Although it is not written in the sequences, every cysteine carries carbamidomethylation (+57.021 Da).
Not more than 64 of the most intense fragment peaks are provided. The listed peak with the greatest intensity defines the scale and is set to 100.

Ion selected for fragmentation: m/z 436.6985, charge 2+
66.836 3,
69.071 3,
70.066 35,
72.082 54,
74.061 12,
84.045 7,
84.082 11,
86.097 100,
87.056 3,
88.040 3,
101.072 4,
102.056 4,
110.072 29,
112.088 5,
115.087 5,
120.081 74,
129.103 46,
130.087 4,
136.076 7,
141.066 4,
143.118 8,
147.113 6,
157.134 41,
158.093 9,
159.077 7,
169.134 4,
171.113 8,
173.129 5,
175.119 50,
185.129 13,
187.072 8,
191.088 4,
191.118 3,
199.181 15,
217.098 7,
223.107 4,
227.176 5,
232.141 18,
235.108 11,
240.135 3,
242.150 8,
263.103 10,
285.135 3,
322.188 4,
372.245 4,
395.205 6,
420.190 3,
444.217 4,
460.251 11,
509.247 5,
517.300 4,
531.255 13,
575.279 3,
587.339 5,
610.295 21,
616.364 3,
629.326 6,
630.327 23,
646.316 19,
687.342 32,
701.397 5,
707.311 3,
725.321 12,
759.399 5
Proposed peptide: FDTNYGR, probability 99%
Mods: none
Elemental formula: C38H53N11O13
Error: +0.0 ppm
Matched intensity: 29%
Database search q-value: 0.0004
Protein match: Pentachlorophenol 4-monooxygenase (pcpB3, A0ABY3YUB9)
Location: 90-96
Observed mass: 871.382 Da
Ion assignments:
66.836 3 ?,
69.071 3 ?,
70.066 35 ?,
72.082 54 ?,
74.061 12 T immonium,
84.045 7 ?,
84.082 11 ?,
86.097 100 ?,
87.056 3 N immonium,
88.040 3 D immonium,
101.072 4 ?,
102.056 4 ?,
110.072 29 ?,
112.088 5 R-NH3 immonium,
115.087 5 ?,
120.081 74 F immonium,
129.103 46 ?,
130.087 4 ?,
136.076 7 Y immonium,
141.066 4 ?,
143.118 8 ?,
147.113 6 ?,
157.134 41 ?,
158.093 9 y1-NH3,
159.077 7 ?,
169.134 4 ?,
171.113 8 ?,
173.129 5 ?,
175.119 50 y1,
185.129 13 ?,
187.072 8 ?,
191.088 4 ?,
191.118 3 ?,
199.181 15 ?,
217.098 7 ?,
223.107 4 ?,
227.176 5 ?,
232.141 18 y2,
235.108 11 a2,
240.135 3 ?,
242.150 8 ?,
263.103 10 b2,
285.135 3 ?,
322.188 4 ?,
372.245 4 ?,
395.205 6 y3,
420.190 3 ?,
444.217 4 ?,
460.251 11 ?,
509.247 5 y4,
517.300 4 ?,
531.255 13 ?,
575.279 3 ?,
587.339 5 ?,
610.295 21 y5,
616.364 3 ?,
629.326 6 ?,
630.327 23 ?,
646.316 19 ?,
687.342 32 ?,
701.397 5 ?,
707.311 3 y6-H2O,
725.321 12 y6,
759.399 5 ?

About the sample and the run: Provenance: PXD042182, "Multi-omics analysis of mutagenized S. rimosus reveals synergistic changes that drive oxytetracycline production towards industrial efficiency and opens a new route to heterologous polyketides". The sample analysed here came from Streptomyces rimosus subsp. rimosus. Protein digestion was performed with trypsin. These spectra were measured on Q Exactive HF. Fragment peaks have been charge-reduced to 1+ wherever their charge could be determined.